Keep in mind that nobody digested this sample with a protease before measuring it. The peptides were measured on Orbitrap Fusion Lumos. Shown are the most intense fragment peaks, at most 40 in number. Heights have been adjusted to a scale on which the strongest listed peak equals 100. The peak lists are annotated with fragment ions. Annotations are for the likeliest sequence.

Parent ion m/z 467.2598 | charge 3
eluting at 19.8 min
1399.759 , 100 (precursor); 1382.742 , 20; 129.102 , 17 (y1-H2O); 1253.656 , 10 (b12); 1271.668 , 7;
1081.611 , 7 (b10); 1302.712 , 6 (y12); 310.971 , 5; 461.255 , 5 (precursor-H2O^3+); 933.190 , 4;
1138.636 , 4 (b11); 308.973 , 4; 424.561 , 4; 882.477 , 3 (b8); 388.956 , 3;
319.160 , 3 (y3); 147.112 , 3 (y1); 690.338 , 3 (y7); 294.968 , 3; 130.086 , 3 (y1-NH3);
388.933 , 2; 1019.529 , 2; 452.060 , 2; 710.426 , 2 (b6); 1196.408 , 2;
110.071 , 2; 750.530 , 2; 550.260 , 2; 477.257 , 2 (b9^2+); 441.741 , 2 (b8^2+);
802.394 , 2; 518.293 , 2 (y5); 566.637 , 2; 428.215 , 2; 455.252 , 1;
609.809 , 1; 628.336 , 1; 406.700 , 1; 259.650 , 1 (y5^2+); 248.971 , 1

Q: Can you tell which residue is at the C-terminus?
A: Residue: lysine (K).

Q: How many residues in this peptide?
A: It contains 13 residues.

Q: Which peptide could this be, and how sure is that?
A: PKRKAEGDAKGDK, probability 99%

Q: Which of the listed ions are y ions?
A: y1, y3, y5, y7 and y12.